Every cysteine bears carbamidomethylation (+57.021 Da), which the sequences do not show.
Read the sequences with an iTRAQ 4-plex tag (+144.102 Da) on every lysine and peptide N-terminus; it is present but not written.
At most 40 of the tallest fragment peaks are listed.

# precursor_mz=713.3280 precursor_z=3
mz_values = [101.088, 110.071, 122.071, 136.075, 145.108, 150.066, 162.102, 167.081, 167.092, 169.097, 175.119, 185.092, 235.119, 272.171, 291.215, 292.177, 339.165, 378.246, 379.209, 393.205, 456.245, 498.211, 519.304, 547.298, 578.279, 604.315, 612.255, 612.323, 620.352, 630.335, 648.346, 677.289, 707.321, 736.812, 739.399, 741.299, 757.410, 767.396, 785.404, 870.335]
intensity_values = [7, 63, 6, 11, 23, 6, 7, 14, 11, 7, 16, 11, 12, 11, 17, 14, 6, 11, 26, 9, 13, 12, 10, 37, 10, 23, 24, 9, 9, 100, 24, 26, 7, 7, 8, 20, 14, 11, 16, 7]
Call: FSPATHPSEGLEENYCR
Estimated probability: 0.99
Molecular formula: C89[13C]3H136N25[15N]O31S | Calculated monoisotopic mass: 2136.9657 Da | Mass error: -1.6 ppm | Bonds covered: 11 of 16 | Protein's organism: Homo sapiens | Observed mass: 2136.962 Da
Fragment assignments:
* 110.071 = imm. H
* 136.075 = imm. Y
* 145.108 = whole tag
* 167.081 = SP-H2O internal
* 169.097 = PA internal
* 175.119 = y1
* 185.092 = SP internal
* 235.119 = HP internal
* 292.177 = b1
* 379.209 = b2
* 393.205 = b6 2+
* 498.211 = y3
* 519.304 = a4
* 547.298 = b4
* 578.279 = b10 2+
* 612.255 = y4
* 620.352 = a5
* 630.335 = b5-H2O
* 648.346 = b5
* 677.289 = y11 2+
* 707.321 = precursor-H2O 3+
* 736.812 = y12-H2O 2+
* 741.299 = y5
* 757.410 = a6
* 767.396 = b6-H2O
* 785.404 = b6
* 870.335 = y6

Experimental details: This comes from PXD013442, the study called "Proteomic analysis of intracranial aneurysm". Organism(s): Homo sapiens. Sample conditions: material: brain vessel tissue; groups in itraq mix: control and three intracranial aneurysm subgroups (pooled). For digestion, trypsin was used. Tandem mass spectra were obtained on LTQ Orbitrap by means of HCD fragmentation.